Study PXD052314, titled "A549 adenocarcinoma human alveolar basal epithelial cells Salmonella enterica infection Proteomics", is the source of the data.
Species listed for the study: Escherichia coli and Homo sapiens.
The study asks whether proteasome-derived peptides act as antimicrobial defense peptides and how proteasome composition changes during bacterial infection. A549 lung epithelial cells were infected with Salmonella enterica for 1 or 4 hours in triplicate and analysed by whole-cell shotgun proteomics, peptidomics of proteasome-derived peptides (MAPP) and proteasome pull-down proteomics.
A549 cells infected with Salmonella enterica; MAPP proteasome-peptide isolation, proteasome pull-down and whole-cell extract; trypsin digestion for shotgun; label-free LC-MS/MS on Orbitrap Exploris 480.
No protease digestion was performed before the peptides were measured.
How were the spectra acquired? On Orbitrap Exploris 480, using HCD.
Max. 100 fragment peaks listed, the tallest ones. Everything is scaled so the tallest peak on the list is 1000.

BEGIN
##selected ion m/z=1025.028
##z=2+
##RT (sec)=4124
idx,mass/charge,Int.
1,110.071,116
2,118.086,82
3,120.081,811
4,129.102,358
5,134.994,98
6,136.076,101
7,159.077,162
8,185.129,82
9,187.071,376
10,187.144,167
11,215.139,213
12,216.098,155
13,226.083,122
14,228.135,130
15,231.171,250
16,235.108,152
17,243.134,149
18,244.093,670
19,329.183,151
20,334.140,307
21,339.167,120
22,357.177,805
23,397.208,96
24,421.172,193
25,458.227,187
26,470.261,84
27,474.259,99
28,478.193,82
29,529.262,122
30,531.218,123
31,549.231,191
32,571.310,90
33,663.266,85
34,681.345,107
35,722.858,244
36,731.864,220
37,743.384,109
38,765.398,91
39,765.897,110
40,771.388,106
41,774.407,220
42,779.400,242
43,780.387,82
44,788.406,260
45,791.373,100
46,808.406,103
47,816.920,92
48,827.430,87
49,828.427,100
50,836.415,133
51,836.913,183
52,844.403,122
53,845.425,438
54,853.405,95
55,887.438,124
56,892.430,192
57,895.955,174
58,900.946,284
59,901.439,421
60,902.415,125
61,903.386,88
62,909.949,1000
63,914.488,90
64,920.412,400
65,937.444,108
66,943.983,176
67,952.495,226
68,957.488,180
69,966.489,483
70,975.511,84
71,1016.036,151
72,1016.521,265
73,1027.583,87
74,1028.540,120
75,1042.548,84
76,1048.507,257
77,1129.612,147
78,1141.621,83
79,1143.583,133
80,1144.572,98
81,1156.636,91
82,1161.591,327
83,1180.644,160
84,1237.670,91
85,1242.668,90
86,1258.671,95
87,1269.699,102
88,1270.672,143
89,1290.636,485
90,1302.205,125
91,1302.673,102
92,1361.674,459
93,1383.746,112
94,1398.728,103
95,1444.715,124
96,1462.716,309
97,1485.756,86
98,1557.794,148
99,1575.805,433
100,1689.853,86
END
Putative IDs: {"GEFSGANKEKLEATINELV": 0.99}
Modified residues: none
Species: Homo sapiens
Measured neutral mass: 2048.041 Da
Labelled peaks: b17^2 = 909.949, imm(F) = 120.081, INE internal = 357.177, NE internal = 244.093, b12 = 1290.636, b18^2 = 966.489, b13 = 1361.674, b16^2 = 845.425, b15 = 1575.805, b17-NH3^2 = 901.439, b9 = 920.412, b2 = 187.071, b11 = 1161.591, b14 = 1462.716, b3 = 334.140, b17-H2O^2 = 900.946, parent-NH3^2 = 1016.521, b15^2 = 788.406, b10 = 1048.507, y2 = 231.171, b14-H2O^2 = 722.858, b15-H2O^2 = 779.400, b14^2 = 731.864, TI internal = 215.139, b4 = 421.172, b6 = 549.231, TINE internal = 458.227, b16-NH3^2 = 836.913, b18-H2O^2 = 957.488, TI-CO internal = 187.144, a2 = 159.077, SGA internal = 216.098, FS internal = 235.108, TIN internal = 329.183, LE internal = 243.134, b15-H2O = 1557.794, b11-H2O = 1143.583, b16-H2O^2 = 836.415, IN internal = 228.135, b14-H2O = 1444.715, b6-H2O = 531.218, NE-H2O internal = 226.083, INE-H2O internal = 339.167, b13^2 = 681.345, b8 = 791.373, y4 = 474.259, b11-NH3 = 1144.572, b9-NH3 = 903.386, b16 = 1689.853, INEL internal = 470.261, b5 = 478.193, y1 = 118.086